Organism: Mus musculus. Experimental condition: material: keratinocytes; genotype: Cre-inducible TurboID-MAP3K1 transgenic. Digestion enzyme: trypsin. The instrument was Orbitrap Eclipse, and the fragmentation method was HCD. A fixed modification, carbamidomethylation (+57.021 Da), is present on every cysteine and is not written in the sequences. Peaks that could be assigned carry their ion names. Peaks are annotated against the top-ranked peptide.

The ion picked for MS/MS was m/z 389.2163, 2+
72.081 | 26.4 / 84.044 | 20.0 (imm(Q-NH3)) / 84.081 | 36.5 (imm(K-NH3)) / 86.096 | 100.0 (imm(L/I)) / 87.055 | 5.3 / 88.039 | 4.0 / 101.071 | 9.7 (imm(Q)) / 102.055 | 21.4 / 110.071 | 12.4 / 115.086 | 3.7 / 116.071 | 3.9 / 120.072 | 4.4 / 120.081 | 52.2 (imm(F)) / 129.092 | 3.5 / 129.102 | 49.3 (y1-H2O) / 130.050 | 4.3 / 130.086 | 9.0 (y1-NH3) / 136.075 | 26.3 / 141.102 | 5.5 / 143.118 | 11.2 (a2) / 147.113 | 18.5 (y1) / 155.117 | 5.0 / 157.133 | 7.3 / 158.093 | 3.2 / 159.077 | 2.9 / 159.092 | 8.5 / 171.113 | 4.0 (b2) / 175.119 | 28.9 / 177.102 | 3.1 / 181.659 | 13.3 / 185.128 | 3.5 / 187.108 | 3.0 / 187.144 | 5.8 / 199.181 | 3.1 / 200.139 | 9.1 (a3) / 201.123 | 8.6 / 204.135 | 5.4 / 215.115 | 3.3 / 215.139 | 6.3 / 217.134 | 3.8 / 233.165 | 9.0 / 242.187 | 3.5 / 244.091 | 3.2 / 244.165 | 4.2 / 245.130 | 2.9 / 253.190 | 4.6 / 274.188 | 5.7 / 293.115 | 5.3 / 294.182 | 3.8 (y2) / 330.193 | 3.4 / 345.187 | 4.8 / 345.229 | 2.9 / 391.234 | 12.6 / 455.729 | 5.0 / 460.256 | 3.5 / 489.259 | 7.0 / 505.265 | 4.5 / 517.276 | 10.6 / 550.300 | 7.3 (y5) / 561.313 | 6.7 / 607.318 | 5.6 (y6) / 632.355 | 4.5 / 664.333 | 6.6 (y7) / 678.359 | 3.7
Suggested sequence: LGGQAGFK [fairly high, 95%]
Mods: none
Molecular formula: C35H56N10O10
Theoretical neutral mass: 776.4181 Da
Precursor mass error: -0.1 ppm
Intensity explained: 50%
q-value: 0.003
From protein: DNA 3'-5' helicase (Recql, F6S4D9)
Position in protein: 227-234
Organism: Mus musculus
Precursor neutral mass: 776.418 Da
Order not fixed by the main ion series: Q4-G6